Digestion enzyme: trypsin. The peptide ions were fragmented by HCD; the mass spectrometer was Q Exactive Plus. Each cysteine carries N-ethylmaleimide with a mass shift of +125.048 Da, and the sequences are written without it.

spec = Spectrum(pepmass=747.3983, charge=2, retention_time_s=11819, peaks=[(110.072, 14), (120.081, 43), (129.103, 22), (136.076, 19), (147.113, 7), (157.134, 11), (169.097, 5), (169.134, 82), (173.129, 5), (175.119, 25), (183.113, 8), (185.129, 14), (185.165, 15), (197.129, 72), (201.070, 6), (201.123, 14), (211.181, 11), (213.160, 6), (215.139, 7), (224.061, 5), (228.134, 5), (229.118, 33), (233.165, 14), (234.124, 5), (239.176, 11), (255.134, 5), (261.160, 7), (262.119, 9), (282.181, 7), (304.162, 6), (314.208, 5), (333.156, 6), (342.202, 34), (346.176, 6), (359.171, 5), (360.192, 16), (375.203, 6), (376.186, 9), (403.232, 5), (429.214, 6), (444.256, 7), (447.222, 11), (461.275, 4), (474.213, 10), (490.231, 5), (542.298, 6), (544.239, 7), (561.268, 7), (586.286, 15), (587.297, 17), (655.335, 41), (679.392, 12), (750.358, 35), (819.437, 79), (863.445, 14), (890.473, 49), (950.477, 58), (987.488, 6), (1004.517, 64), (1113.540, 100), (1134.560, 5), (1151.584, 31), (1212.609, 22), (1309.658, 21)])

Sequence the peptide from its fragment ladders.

The uncharged mass of the precursor at m/z 747.3983 (2+) is 1492.782 Da.

Stepping through the y ions from the C-terminus, beginning from water plus a proton (19.018):
y1 175.119: +156.101 = R
y3 474.213: +299.094 = a gap that may be A + C(+125.05) (this step gives no order)
y4 587.297: +113.084 = L/I
y5 750.358: +163.061 = Y
y6 863.445: +113.087 = L/I
y7 950.477: +87.032 = S
y8 1113.540: +163.063 = Y
y9 1212.609: +99.069 = V
y10 1309.658: +97.049 = P
Between the last y ion and the whole peptide (MH+): 184.13 = a gap that may be A + L/I (this step gives no order)

Beginning at a proton (1.007), read the b ions from the N-terminus:
b2 185.129: +184.122 = a gap that may be A + L/I (this step gives no order)
b3 282.181: +97.052 = P

Partial sequence: [gap 184.122]PVYSLYL[gap 299.094]R. L = Leu or Ile.

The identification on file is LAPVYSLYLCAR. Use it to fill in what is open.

184.122 Da is LA, whose residues add up to 184.121.
299.094 Da is C[+125.0477]A, whose residues add up to 299.094.
The whole peptide comes to 1492.775 Da, against 1492.782 measured.

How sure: 0.99
Peak identities: Imm-Y 136.076, a2 157.134, y1 175.119, b2 185.129, b3 282.181, internal PVY 360.192, internal PVYS 447.222, y3 474.213, y4 587.297, y10++ 655.335, y5 750.358, y6 863.445, y7 950.477, y8 1113.540, y9 1212.609, y10 1309.658